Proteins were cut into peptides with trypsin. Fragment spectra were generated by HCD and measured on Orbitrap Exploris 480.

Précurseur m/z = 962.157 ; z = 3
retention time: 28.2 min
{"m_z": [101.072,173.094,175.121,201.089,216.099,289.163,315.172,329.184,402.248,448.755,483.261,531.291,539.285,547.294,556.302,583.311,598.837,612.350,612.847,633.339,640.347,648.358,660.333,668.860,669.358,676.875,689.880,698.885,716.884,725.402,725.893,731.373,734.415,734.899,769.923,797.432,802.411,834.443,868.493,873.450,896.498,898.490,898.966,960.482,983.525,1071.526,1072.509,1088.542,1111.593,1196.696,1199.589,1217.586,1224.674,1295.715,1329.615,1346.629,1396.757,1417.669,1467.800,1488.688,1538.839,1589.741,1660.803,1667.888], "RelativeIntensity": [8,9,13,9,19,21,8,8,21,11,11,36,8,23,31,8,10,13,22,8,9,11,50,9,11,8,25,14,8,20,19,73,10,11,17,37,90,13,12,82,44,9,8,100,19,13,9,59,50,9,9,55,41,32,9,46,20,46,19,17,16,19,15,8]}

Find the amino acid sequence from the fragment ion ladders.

Since the precursor at m/z 962.157 has charge 3+, its neutral mass is 2883.449 Da.

The y ladder begins at 19.018 (water plus a proton) and is read from the C-terminus:
y1 175.121: +156.103 = R
y2 289.163: +114.042 = N
y3 402.248: +113.085 = L/I
y4 531.291: +129.043 = E
y5 660.333: +129.042 = E
y6 731.373: +71.040 = A
y7 802.411: +71.038 = A
y8 873.450: +71.039 = A
y9 960.482: +87.032 = S
y10 1088.542: +128.060 = Q
y11 1217.586: +129.044 = maybe E
y12 1346.629: +129.043 = E
y13 1417.669: +71.040 = A
y14 1488.688: +71.019 = A
y15 1589.741: +101.053 = T
Step from the final y ion to the whole peptide (MH+): 1294.72 = unidentified residues

In the b series, reading runs from the N-terminus and begins at a proton (1.007):
b? 612.350: +611.343 = unidentified residues
b? 797.432: +185.082 = tentatively A + N, or G + Q, order unknown
b? 896.498: +99.066 = V
b? 983.525: +87.027 = S
b? 1111.593: +128.068 = Q
b? 1224.674: +113.081 = L/I
b? 1295.715: +71.041 = A
b? 1396.757: +101.042 = T
b? 1467.800: +71.043 = A
b? 1538.839: +71.039 = A
b? 1667.888: +129.049 = E

That gives (611.343 Da)(185.082 Da)VSQLATAAE(129.044 Da)QSAAAEELNR; these steps do not settle the rest. Read L as L or I.

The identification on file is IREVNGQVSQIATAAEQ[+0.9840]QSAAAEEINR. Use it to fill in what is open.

611.343 Da is IREVN, whose residues add up to 611.339.
185.082 Da is GQ, whose residues add up to 185.080.
129.044 Da is Q[+0.9840], whose residues add up to 129.043.
Total: 2883.432 Da calculated, 2883.449 Da from the precursor.

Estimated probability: 0.99
Explained peaks: 175.121: y1 +R; 289.163: y2 +N; 402.248: y3 +I; 531.291: y4 +E; 660.333: y5 +E; 731.373: y6 +A; 802.411: y7 +A; 873.450: y8 +A; 960.482: y9 +S; 1088.542: y10 +Q; 1217.586: y11 +Q[+0.9840]; 1346.629: y12 +E; 1417.669: y13 +A; 1488.688: y14 +A; 1589.741: y15 +T; 1660.803: y16 +A; 612.350: b5; 797.432: b7 +GQ; 896.498: b8 +V; 448.755: b8++; 983.525: b9 +S; 1111.593: b10 +Q; 556.302: b10++; 1224.674: b11 +I; 612.847: b11++; 1295.715: b12 +A; 648.358: b12++; 1396.757: b13 +T; 698.885: b13++; 1467.800: b14 +A; 734.415: b14++; 1538.839: b15 +A; 769.923: b15++; 1667.888: b16 +E; 834.443: b16++; 898.966: b17++ +Q[+0.9840]; 1071.526: y10-NH3; 1199.589: y11-H2O; 1329.615: y12-NH3; 483.261: b9-H2O++; 547.294: b10-H2O++; 689.880: b13-H2O++; 725.402: b14-H2O++; 725.893: b14-NH3++; 173.094: internal AT; 201.089: internal AE; 216.099: internal SQ; 329.184: internal SQI; 101.072: imm(Q)